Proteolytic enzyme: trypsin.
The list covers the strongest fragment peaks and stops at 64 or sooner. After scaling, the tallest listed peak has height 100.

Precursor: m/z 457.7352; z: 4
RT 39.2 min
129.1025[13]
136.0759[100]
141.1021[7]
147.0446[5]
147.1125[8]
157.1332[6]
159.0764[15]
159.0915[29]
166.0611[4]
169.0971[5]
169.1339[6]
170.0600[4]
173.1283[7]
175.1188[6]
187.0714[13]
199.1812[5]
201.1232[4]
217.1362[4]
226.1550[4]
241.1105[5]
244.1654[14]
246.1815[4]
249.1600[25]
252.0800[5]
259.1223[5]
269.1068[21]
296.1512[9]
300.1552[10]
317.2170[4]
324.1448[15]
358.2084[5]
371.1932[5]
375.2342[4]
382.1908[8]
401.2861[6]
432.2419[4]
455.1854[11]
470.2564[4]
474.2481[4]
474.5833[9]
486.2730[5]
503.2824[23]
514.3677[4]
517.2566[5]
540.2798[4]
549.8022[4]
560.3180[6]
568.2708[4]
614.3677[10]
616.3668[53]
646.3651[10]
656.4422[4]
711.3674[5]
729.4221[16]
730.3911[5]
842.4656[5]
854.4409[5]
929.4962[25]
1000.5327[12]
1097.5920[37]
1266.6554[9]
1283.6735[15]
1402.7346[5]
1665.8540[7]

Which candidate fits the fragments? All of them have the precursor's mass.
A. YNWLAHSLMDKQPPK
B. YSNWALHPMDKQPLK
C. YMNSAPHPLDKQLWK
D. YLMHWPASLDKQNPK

D (YLMHWPASLDKQNPK).

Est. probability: 99%
Fragment annotation: 129.1025 (y1-H2O) | 136.0759 (imm. Y) | 141.1021 (int PA-CO) | 147.1125 (y1) | 159.0764 (int AS) | 159.0915 (imm. W) | 169.0971 (int PA) | 173.1283 (int SL-CO) | 201.1232 (int SL) | 226.1550 (y2-H2O) | 241.1105 (int MH-CO) | 244.1654 (y2) | 249.1600 (a2) | 269.1068 (int MH) | 296.1512 (int HW-CO) | 324.1448 (int HW) | 358.2084 (y3) | 382.1908 (int LMH) | 455.1854 (int MHW) | 474.2481 (y12+++) | 486.2730 (y4) | 568.2708 (int LMHW) | 614.3677 (y5) | 711.3674 (y6-H2O) | 842.4656 (y7) | 929.4962 (y8) | 1000.5327 (y9) | 1097.5920 (y10) | 1266.6554 (y11-NH3) | 1283.6735 (y11) | 1402.7346 (y12-H2O)